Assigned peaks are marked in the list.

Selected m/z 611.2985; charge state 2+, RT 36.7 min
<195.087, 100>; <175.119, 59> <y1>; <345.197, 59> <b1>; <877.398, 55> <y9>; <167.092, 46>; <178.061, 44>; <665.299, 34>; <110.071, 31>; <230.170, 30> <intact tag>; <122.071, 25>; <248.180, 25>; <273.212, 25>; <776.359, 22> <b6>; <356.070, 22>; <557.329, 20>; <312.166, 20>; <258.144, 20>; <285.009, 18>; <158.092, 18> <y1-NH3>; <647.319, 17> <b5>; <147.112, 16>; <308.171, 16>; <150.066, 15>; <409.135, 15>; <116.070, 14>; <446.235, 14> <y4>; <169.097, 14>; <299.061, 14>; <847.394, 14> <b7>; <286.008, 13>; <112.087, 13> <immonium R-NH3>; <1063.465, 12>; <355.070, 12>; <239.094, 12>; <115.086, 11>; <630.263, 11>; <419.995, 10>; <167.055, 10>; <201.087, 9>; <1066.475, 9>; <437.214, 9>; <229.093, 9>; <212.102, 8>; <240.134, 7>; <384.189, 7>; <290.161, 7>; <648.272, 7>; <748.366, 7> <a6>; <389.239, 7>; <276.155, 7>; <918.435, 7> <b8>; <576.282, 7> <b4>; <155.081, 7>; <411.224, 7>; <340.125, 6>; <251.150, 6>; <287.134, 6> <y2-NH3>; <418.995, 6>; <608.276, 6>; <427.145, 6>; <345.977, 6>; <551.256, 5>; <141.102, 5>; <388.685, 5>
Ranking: {"(tmt)-N(deam)SGSAEAAER": "confident, 99%"}
PTMs: a TMT 6/10/11-plex tag on the N-terminus and deamidation on N1; Calculated mass: 1220.5836 Da; Precursor mass error: -0.9 ppm; From protein: DnaJ homolog subfamily C member 30, mitochondrial (DNAJC30, Q96LL9); Position in protein: 81-90; Measured neutral mass: 1220.582 Da; Residues the ladder does not order: S2-S4

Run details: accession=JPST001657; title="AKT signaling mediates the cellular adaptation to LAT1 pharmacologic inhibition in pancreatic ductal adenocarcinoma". Species: Homo sapiens. Sample details: strain: MIA PaCa-2; material: cells. Proteolysis: trypsin. Acquired on Q Exactive.